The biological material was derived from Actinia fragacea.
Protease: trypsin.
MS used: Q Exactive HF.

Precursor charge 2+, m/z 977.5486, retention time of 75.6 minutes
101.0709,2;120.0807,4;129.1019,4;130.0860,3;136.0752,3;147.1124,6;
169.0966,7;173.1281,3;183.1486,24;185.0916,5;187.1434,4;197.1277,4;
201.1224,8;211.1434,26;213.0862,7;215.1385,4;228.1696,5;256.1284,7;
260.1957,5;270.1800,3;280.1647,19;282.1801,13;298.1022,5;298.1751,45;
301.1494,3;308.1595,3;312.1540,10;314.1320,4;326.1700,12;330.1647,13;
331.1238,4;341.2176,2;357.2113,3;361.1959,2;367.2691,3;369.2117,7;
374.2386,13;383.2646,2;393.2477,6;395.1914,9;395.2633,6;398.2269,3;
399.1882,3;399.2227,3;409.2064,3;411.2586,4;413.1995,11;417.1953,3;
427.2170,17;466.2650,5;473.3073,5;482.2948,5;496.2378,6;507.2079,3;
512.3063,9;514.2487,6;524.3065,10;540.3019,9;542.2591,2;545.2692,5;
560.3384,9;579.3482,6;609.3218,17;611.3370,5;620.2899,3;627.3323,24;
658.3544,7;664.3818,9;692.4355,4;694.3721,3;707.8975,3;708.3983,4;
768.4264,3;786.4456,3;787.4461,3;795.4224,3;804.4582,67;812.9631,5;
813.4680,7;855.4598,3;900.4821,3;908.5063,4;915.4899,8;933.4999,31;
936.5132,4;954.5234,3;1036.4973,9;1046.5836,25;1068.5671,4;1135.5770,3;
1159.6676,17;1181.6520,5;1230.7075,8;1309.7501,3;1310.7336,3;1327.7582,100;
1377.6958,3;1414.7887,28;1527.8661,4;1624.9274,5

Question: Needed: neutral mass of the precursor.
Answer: 1953.083 Da, obtained as 2 × (m/z − 1.00728).

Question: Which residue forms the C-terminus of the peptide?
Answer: Lysine, written K.

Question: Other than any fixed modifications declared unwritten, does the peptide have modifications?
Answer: Modifications to report: none.

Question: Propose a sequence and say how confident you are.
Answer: ITDPLSPALIEPFSVNIK
Est. probability: 0.99

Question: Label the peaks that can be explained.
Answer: [(1327.7582, "y12"), (804.4582, "y7"), (298.1751, "internal-PLS"), (933.4999, "y8"), (1414.7887, "y13"), (211.1434, "internal-PL"), (1046.5836, "y9"), (183.1486, "internal-PL-CO"), (627.3323, "b6"), (280.1647, "internal-PLS-H2O"), (609.3218, "b6-H2O"), (427.2170, "b4"), (1159.6676, "y10"), (330.1647, "b3"), (374.2386, "y3"), (282.1801, "internal-PAL"), (326.1700, "internal-DPL"), (413.1995, "internal-DPLS"), (524.3065, "internal-PALIE"), (312.1540, "b3-H2O"), (560.3384, "y5"), (512.3063, "a5"), (540.3019, "b5"), (664.3818, "y12^2+"), (915.4899, "y8-H2O"), (1230.7075, "y11"), (201.1224, "internal-LS"), (369.2117, "internal-LSPA"), (169.0966, "internal-PA"), (213.0862, "internal-DP"), (813.4680, "y15^2+ 13C"), (658.3544, "internal-PFSVNI"), (256.1284, "internal-SPA"), (579.3482, "internal-PLSPAL"), (147.1124, "y1"), (395.2633, "internal-PALI"), (545.2692, "internal-PFSVN"), (1624.9274, "y15"), (185.0916, "internal-SP"), (812.9631, "y15^2+"), (260.1957, "y2"), (473.3073, "y4"), (466.2650, "internal-PLSPA"), (129.1019, "y1-H2O"), (908.5063, "b9"), (215.1385, "b2"), (120.0807, "imm(F)"), (314.1320, "internal-TDP"), (1527.8661, "y14"), (197.1277, "b2-H2O"), (187.1434, "a2"), (708.3983, "y13^2+ 13C"), (399.2227, "a4"), (707.8975, "y13^2+"), (1310.7336, "y12-NH3"), (409.2064, "b4-H2O"), (301.1494, "internal-SVN"), (357.2113, "y3-NH3"), (795.4224, "b8"), (130.0860, "y1-NH3"), (173.1281, "internal-LS-CO"), (786.4456, "y7-H2O"), (1309.7501, "y12-H2O")]